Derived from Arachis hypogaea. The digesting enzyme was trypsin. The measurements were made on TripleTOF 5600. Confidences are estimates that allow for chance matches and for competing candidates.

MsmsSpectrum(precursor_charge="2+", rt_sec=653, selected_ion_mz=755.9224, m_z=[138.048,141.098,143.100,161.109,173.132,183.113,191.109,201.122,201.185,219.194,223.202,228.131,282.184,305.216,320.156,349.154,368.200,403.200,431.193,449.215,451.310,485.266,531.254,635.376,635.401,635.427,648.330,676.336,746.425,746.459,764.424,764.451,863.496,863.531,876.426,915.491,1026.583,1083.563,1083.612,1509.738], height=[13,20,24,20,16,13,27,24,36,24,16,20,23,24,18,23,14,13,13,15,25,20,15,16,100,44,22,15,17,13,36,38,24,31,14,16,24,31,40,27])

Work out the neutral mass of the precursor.
1509.830 Da; that is (m/z − 1.00728) times 2.

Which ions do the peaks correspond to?
| m/z | ion |
|---|---|
| 451.310 | y1+ +K[iTRAQ8plex] |
| 635.401 | y3+ +PS |
| 764.451 | y4+ +E |
| 863.531 | y5+ +V |
| 1026.583 | y6+ +Y |
| 1083.612 | y7+ +G |
| 201.122 | b2+ +VT |
| 485.266 | b5+ +VQG |
| 648.330 | b6+ +Y |
| 746.425 | y4-H2O+ |
| 183.113 | b2-H2O+ |
| 282.184 | b3-H2O+ |
| 173.132 | a2+ |

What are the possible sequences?
1. VTVQGYVEPSK[iTRAQ8plex] (firm)

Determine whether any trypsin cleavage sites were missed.
There are none.

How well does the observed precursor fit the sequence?
The calculated value is m/z 755.9246, and the resulting error is -2.9 ppm.